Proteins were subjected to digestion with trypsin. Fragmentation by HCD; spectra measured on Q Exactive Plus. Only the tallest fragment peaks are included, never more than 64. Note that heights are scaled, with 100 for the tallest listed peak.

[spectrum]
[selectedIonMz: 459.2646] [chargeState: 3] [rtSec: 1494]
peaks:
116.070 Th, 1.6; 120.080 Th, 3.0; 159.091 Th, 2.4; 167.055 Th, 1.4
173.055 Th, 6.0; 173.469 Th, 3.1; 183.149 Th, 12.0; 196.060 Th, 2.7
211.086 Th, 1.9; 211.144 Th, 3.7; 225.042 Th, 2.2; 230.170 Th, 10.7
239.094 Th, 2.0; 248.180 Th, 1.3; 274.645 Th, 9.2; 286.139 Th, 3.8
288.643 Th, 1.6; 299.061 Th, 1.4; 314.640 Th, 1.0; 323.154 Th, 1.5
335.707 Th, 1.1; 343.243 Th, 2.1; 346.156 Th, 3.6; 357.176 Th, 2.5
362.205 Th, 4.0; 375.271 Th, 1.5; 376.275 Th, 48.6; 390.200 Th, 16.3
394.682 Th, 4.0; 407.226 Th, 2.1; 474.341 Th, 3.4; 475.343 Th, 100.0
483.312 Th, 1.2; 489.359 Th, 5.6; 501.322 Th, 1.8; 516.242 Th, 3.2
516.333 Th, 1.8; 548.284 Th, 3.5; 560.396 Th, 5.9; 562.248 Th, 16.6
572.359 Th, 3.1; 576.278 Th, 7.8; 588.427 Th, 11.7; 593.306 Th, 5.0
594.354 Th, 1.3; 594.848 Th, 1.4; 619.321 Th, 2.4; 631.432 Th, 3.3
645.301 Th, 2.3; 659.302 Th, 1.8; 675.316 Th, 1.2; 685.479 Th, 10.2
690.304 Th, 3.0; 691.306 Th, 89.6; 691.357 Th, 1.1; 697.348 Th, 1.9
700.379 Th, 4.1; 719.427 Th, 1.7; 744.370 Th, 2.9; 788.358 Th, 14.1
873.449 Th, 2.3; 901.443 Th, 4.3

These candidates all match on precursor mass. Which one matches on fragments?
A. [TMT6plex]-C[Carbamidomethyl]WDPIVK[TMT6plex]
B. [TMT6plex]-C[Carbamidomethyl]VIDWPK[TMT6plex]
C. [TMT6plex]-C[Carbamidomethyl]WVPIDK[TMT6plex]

A. Matched b and y ions stand at 10 for A, 2 for B and 3 for C.

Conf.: confident, 99%
Annotated peaks: y2 (475.343), b3 (691.306), y1 (376.275), b1 (390.200), b4 (788.358), int PI-CO (183.149), y3 (588.427), tag ion (230.170), y4 (685.479), b2 (576.278), b5 (901.443), a1 (362.205), int PI (211.144), a2 (548.284), immonium W (159.091), a5 (873.449), y4++ (343.243)